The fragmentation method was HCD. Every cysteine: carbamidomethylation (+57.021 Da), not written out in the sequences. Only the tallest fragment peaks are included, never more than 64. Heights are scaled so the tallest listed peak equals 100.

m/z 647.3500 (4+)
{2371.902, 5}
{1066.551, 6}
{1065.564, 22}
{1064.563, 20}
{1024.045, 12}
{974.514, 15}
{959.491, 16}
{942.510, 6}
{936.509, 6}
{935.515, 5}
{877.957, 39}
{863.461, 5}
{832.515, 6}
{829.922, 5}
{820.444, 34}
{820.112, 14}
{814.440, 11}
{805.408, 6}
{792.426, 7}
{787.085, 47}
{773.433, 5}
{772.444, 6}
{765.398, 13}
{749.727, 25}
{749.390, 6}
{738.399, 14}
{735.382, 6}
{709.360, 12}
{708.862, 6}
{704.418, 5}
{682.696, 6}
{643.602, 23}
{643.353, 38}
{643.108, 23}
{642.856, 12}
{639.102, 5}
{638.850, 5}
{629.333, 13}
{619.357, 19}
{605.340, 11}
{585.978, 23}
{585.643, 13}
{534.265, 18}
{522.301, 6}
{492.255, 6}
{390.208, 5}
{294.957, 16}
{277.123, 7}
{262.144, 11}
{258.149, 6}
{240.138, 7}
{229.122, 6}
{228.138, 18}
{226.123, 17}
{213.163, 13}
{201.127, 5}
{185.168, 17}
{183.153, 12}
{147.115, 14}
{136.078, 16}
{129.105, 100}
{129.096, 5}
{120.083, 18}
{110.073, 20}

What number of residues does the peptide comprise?
22 residues long.

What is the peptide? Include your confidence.
KVIAEKYPQLTGFHSDLHFLDK
Certainty: 0.99

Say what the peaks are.
147.115 y1 +K | 262.144 y2 +D | 522.301 y4 +FL | 772.444 y6 +LH | 258.149 y6+++ | 974.514 y8 +SD | 708.862 y12++ | 765.398 y13++ +L | 877.957 y15++ +PQ | 585.643 y15+++ | 959.491 y16++ +Y | 682.696 y17+++ +K | 749.390 y19+++ +AE | 787.085 y20+++ +I | 820.112 y21+++ +V | 832.515 b7 | 643.353 b17+++ | 129.105 y1-H2O | 1024.045 b18-H2O++ | 642.856 parent-H2O++++ | 643.108 parent-NH3++++ | 492.255 internal-AEKY | 110.073 immonium H | 120.083 immonium F | 136.078 immonium Y | 585.978 y15+++ isotope | 820.444 y21+++ isotope

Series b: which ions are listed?
b7 and b17.

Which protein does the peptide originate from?
Formin-like protein 1 (FMNL1, O95466), residues 885 to 906.